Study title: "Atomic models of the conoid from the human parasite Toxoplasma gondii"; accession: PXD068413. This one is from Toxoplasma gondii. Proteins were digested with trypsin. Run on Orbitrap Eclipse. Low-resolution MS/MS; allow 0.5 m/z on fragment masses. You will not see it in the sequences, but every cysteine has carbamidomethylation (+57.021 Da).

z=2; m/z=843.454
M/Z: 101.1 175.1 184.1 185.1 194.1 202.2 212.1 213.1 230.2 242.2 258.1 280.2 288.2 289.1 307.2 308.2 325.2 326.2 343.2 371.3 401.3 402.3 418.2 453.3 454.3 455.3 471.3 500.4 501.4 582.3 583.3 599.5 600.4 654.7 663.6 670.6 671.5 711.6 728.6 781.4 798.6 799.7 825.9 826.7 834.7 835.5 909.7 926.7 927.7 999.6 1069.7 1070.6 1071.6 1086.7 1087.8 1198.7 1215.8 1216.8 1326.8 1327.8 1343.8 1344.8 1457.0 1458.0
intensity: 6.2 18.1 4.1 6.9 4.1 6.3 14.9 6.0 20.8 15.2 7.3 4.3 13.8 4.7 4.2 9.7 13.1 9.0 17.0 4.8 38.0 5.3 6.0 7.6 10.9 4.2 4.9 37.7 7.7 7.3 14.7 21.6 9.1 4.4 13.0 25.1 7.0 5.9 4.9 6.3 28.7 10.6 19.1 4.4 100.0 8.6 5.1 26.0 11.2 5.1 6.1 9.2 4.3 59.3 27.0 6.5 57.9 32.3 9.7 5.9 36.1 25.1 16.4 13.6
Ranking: {"QTLQECQQAVVLLR": "99%"}
Formula: C71H124N22O23S
Matched intensity: 85%
Cleavages seen: 12 of 13
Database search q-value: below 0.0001
Protein: Myosin H (TGME49_243250, A0A125YQD4)
Location: 1071-1084
Species: Toxoplasma gondii
Precursor neutral mass: 1684.893 Da
Order taken from the database: Q1-T2
Annotated peaks:
101.1	a1
175.1	y1
202.2	a2
212.1	b2-H2O
230.2	b2
288.2	y2
325.2	b3-H2O
343.2	b3
401.3	y3
402.3	y3+i
453.3	b4-H2O
454.3	b4-NH3
455.3	b4-NH3+i
471.3	b4
500.4	y4
501.4	y4+i
582.3	b5-H2O
583.3	b5-NH3
599.5	y5
600.4	b5
663.6	y11-H2O(2+)
670.6	y6
671.5	y6+i
798.6	y7
799.7	y7+i
834.7	precursor-H2O(2+)
909.7	y8-NH3
926.7	y8
927.7	y8+i
999.6	b8-NH3
1070.6	b9-NH3
1071.6	b9-NH3+i
1086.7	y9
1087.8	y9+i
1198.7	y10-NH3
1215.8	y10
1216.8	y10+i
1326.8	y11-NH3
1327.8	y11-NH3+i
1343.8	y11
1344.8	y11+i
1457.0	y12
1458.0	y12+i